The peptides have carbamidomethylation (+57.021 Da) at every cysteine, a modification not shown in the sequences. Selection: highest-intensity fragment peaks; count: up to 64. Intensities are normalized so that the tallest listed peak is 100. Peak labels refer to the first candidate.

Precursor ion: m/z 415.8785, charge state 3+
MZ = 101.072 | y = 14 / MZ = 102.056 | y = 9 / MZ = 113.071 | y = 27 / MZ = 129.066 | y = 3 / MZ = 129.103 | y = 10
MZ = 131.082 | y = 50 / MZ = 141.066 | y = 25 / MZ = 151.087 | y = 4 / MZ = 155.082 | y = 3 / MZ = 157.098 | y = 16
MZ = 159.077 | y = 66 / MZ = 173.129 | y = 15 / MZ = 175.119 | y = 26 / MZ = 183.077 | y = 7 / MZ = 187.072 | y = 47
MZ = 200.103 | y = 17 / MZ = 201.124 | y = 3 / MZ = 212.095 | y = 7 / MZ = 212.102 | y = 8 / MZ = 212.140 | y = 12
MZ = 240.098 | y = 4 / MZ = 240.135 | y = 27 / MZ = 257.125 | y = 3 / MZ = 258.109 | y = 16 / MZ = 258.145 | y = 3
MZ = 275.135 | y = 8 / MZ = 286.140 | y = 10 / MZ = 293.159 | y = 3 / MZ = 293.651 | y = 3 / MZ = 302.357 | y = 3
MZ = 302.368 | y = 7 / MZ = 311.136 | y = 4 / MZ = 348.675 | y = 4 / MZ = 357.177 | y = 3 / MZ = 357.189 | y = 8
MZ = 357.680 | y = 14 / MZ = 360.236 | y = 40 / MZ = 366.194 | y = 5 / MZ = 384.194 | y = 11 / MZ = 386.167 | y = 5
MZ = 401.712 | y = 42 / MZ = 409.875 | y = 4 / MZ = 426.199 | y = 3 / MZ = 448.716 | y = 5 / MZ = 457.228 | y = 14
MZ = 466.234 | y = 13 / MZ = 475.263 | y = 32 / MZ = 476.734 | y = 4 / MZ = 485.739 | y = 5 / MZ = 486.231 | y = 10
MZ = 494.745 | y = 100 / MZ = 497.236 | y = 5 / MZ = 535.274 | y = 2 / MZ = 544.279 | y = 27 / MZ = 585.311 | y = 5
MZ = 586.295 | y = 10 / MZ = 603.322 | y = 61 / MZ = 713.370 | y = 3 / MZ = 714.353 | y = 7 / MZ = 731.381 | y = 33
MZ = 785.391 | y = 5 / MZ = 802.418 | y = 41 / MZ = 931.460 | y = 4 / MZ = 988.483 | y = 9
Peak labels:
175.119	y_1 +R
360.236	y_3 +GK
475.263	y_4 +D
603.322	y_5 +Q
731.381	y_6 +Q
366.194	y_6²⁺
802.418	y_7 +A
401.712	y_7²⁺
931.460	y_8 +E
466.234	y_8²⁺
988.483	y_9 +G
494.745	y_9²⁺
544.279	y_10²⁺ +V
159.077	b_2 +GT
258.145	b_3 +V
585.311	y_5-H2O
586.295	y_5-NH3
293.159	y_5-H2O²⁺
293.651	y_5-NH3²⁺
713.370	y_6-H2O
714.353	y_6-NH3
357.189	y_6-H2O²⁺
357.680	y_6-NH3²⁺
785.391	y_7-NH3
457.228	y_8-H2O²⁺
485.739	y_9-H2O²⁺
486.231	y_9-NH3²⁺
535.274	y_10-H2O²⁺
141.066	b_2-H2O
240.135	b_3-H2O
426.199	b_5-H2O
497.236	b_6-H2O
131.082	a_2
409.875	parent-H2O³⁺
129.103	internal VG-CO
157.098	internal VG
173.129	internal TV-CO
187.072	internal GE
200.103	internal AQ
201.124	internal TV
240.098	internal GEA-H2O
257.125	internal QQ
258.109	internal GEA
286.140	internal VGE
357.177	internal VGEA
386.167	internal GEAQ
101.072	immonium Q
102.056	immonium E
Matches:
1. GTVGEAQQDGKR (0.99)
PTMs: none | Formula: C49H84N18O20 | Calculated monoisotopic mass: 1244.6109 Da | Mass error: +2.2 ppm | Explained intensity: 88% | Bond coverage: 9 of 11 | Specificity: one end was not made by the enzyme

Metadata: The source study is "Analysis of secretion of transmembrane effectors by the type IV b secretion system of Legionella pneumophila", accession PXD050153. Sample from Legionella pneumophila. The proteins underwent trypsin digestion. The instrument was Q Exactive, and the fragmentation method was HCD.